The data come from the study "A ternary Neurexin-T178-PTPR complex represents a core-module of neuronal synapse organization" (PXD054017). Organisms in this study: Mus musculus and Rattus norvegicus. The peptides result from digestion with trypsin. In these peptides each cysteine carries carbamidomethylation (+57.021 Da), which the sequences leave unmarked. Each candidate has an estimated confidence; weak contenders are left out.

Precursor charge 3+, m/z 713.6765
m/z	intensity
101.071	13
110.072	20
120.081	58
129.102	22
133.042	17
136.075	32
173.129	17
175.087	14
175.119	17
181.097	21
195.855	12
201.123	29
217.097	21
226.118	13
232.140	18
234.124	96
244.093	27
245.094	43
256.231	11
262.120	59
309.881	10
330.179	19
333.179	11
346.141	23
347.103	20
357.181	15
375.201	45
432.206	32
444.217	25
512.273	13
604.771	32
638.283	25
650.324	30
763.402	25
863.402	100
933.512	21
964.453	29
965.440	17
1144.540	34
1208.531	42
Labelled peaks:
175.119 → y1 +R
232.140 → y2 +G
181.097 → y3++ +E
638.283 → y5 +YN
863.402 → y7 +PQ
432.206 → y7++
964.453 → y8 +T
1208.531 → y10 +PM(ox)
604.771 → y10++
262.120 → b2 +NF
375.201 → b3 +I
1144.540 → y10-CH4SO
245.094 → b2-NH3
444.217 → b4-H2O
234.124 → a2
173.129 → int IS-CO
201.123 → int IS
226.118 → int PQ
244.093 → int DQ
346.141 → int PM(ox)T
101.071 → immonium Q
120.081 → immonium F
136.075 → immonium Y
Likeliest peptide: NFISLDQLPM(ox)TPQYNEGR
Confidence: 0.99
Modified residues: oxidation on M10; Error: -1.2 ppm; Share of listed intensity explained: 74%; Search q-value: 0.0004; Measured neutral mass: 2138.008 Da; Residues the ladder does not order: N1-F2, S4-L8, P9-M10, P12-Q13, Y14-N15